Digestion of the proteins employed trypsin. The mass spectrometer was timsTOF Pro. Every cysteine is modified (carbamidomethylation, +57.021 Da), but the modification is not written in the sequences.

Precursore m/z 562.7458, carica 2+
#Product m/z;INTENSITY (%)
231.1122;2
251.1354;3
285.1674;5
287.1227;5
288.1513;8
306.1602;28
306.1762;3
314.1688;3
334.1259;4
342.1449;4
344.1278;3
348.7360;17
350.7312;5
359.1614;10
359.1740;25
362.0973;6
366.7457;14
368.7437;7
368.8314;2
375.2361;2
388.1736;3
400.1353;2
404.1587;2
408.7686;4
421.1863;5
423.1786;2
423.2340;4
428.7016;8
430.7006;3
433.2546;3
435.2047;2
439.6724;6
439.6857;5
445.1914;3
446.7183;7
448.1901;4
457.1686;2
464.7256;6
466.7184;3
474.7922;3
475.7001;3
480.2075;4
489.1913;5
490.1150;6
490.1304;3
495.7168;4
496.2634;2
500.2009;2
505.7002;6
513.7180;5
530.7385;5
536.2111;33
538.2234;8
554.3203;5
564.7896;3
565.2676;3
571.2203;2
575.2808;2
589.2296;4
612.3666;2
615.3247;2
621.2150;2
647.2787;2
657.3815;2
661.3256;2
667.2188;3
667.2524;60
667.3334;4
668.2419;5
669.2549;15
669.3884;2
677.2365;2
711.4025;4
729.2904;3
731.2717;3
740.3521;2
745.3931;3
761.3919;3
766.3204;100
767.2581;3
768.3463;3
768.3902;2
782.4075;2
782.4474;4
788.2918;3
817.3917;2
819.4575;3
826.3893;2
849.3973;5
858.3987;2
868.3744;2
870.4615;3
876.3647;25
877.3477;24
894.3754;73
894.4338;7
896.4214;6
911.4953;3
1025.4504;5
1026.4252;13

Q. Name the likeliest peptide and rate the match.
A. VMQVMDDMR (confident, 99%)

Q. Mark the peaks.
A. 766.3204 is y6, 894.3754 is y7, 667.2524 is y5, 536.2111 is y4, 306.1602 is y2, 359.1740 is b3, 876.3647 is y7-H2O, 877.3477 is y7-NH3, 421.1863 is y3, 334.1259 is y5^2, 342.1449 is b3-NH3, 404.1587 is y3-NH3, 231.1122 is b2

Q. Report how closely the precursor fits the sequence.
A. The error is -4.8 ppm, given a calculated m/z of 562.7485.